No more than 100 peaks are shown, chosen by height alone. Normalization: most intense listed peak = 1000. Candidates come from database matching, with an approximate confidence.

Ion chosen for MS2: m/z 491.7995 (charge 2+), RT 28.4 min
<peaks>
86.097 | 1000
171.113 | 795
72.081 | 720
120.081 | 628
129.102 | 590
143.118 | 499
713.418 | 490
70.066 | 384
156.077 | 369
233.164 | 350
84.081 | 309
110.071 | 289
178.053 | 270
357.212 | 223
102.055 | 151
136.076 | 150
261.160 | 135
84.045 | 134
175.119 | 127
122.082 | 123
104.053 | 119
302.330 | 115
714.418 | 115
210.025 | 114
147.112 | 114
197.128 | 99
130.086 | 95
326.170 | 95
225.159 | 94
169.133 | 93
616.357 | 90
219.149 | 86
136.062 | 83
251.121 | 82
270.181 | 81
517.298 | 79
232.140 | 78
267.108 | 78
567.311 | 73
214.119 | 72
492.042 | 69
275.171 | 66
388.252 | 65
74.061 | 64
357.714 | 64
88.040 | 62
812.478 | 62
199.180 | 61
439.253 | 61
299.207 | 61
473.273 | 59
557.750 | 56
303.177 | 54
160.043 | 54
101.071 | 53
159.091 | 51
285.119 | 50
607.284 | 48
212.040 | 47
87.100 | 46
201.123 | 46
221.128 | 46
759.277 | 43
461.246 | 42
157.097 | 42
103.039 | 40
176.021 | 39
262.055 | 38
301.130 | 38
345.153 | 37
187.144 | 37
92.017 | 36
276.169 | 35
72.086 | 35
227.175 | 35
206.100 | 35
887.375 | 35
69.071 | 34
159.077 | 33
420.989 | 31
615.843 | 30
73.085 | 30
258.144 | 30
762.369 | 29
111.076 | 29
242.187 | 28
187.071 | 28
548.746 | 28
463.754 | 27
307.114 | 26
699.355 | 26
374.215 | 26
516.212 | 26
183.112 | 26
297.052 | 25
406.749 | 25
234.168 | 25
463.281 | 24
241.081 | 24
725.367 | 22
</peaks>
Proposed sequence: AVVPVELQK, 99%
PTMs: none; Intensity explained: 55%; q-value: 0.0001; From protein: Constitutive coactivator of PPAR-gamma-like protein 1 (FAM120A, Q9NZB2); Organism: Homo sapiens; Stretches of unproven order: A1-V2, P4-V5
Fragment assignments:
mz,ion
147.112,y1+ +K
275.171,y2+ +Q
388.252,y3+ +L
517.298,y4+ +E
713.418,y6+ +PV
357.212,y6++
812.478,y7+ +V
406.749,y7++
171.113,b2+ +AV
270.181,b3+ +V
129.102,y1-H2O+
130.086,y1-NH3+
258.144,y2-NH3+
143.118,a2+
242.187,a3+
169.133,int(VP-CO)
197.128,int(VP)
326.170,int(PVE)
439.253,int(PVEL)
567.311,int(PVELQ)
70.066,Imm-P
72.081,Imm-V
84.045,Imm-E-H2O
84.081,Imm-K-NH3
86.097,Imm-L/I
101.071,Imm-Q
102.055,Imm-E
73.085,Imm-V M+1
87.100,Imm-L/I M+1
357.714,y6++ M+1
714.418,y6+ M+1

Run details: Biological source: Homo sapiens. Proteolytic enzyme: trypsin.